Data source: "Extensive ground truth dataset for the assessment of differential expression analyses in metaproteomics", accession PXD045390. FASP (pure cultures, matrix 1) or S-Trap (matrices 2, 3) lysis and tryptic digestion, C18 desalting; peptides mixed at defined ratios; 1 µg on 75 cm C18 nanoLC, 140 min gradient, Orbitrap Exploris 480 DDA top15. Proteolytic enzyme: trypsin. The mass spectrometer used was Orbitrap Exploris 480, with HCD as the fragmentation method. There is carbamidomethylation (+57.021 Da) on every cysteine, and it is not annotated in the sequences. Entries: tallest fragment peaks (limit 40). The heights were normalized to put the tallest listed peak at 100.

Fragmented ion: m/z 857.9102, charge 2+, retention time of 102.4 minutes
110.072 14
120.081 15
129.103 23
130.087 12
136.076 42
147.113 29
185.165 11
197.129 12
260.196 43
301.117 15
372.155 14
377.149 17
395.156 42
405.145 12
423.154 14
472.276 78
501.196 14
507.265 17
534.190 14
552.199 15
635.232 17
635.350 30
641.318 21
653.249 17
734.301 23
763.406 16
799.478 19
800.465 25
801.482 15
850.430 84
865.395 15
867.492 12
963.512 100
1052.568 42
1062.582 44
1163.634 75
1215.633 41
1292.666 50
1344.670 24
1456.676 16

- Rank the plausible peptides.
  SN[+0.9840]GYETVLSQYPDLK
Confidence: 0.98

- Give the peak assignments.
  129.103 = y1-H2O, 130.087 = y1-NH3, 136.076 = Y immonium, 147.113 = y1, 260.196 = y2, 395.156 = a4, 405.145 = b4-H2O, 423.154 = b4, 472.276 = y4, 534.190 = b5-H2O, 552.199 = b5, 635.232 = b6-H2O, 635.350 = y5, 653.249 = b6, 734.301 = b7-H2O, 763.406 = y6, 850.430 = y7, 865.395 = b8, 963.512 = y8, 1062.582 = y9, 1163.634 = y10, 1292.666 = y11

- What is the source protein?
  Periplasmic erythritol binding protein (eryG, Q1M4Q9, Rhizobium johnstonii), residues 168 to 182 (shared; other genes: 6).

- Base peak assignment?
  Assignment for m/z 963.512: y8, i.e. the last 8 residues (LSQYPDLK), charge 1+.

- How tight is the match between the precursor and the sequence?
  We calculate m/z 857.9121, so the error is -2.3 ppm.